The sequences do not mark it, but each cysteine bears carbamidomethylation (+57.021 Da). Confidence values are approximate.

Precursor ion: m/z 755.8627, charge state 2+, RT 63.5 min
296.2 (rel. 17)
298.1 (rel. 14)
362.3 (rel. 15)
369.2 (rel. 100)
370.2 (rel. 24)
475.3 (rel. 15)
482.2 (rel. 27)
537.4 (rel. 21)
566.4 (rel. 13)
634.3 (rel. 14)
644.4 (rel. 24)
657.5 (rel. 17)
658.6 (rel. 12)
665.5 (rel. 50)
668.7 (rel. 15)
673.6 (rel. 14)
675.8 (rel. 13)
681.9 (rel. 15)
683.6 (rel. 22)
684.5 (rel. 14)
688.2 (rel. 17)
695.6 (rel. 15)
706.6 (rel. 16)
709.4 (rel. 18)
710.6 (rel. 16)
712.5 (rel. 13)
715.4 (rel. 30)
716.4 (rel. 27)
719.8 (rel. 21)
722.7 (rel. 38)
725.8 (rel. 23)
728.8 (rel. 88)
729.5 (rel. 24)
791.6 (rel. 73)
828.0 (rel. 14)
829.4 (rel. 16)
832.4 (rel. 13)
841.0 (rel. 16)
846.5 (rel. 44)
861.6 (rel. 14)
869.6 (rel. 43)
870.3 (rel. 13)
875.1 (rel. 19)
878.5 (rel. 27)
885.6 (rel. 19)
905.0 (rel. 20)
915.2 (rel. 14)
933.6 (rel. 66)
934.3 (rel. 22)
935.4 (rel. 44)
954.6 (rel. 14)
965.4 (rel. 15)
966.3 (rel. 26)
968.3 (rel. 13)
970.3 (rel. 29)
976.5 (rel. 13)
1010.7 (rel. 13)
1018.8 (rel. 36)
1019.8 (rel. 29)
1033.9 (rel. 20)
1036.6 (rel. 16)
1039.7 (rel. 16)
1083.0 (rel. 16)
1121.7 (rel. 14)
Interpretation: [+27.9949]-FEGLTGNVQFNEK
Confidence: moderate, 80%
Close rivals: another sequence or form [very low, 20%]
Precursor neutral mass: 1509.711 Da
Annotated peaks:
296.2 (rel. 17) ?
298.1 (rel. 14) ?
362.3 (rel. 15) b3
369.2 (rel. 100) ?
370.2 (rel. 24) ?
475.3 (rel. 15) b4
482.2 (rel. 27) ?
537.4 (rel. 21) y4
566.4 (rel. 13) ?
634.3 (rel. 14) ?
644.4 (rel. 24) ?
657.5 (rel. 17) ?
658.6 (rel. 12) ?
665.5 (rel. 50) y5
668.7 (rel. 15) ?
673.6 (rel. 14) ?
675.8 (rel. 13) ?
681.9 (rel. 15) ?
683.6 (rel. 22) ?
684.5 (rel. 14) ?
688.2 (rel. 17) ?
695.6 (rel. 15) ?
706.6 (rel. 16) ?
709.4 (rel. 18) ?
710.6 (rel. 16) ?
712.5 (rel. 13) ?
715.4 (rel. 30) ?
716.4 (rel. 27) ?
719.8 (rel. 21) ?
722.7 (rel. 38) ?
725.8 (rel. 23) ?
728.8 (rel. 88) ?
729.5 (rel. 24) b7-H2O
791.6 (rel. 73) ?
828.0 (rel. 14) ?
829.4 (rel. 16) b8-NH3
832.4 (rel. 13) ?
841.0 (rel. 16) ?
846.5 (rel. 44) b8
861.6 (rel. 14) ?
869.6 (rel. 43) ?
870.3 (rel. 13) ?
875.1 (rel. 19) ?
878.5 (rel. 27) y7
885.6 (rel. 19) ?
905.0 (rel. 20) ?
915.2 (rel. 14) ?
933.6 (rel. 66) ?
934.3 (rel. 22) ?
935.4 (rel. 44) y8
954.6 (rel. 14) ?
965.4 (rel. 15) ?
966.3 (rel. 26) ?
968.3 (rel. 13) ?
970.3 (rel. 29) ?
976.5 (rel. 13) ?
1010.7 (rel. 13) ?
1018.8 (rel. 36) ?
1019.8 (rel. 29) ?
1033.9 (rel. 20) ?
1036.6 (rel. 16) y9
1039.7 (rel. 16) ?
1083.0 (rel. 16) ?
1121.7 (rel. 14) b10

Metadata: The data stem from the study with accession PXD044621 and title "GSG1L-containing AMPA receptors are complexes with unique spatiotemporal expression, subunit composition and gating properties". Sample from Rattus norvegicus. The sample: material: brain membranes; extract: affinity purified protein complexes, in-gel tryptic digest. Digested with trypsin. Measurements were performed with LTQ Orbitrap Elite as the instrument. Fragments were measured at unit resolution, so match them within 0.5 m/z.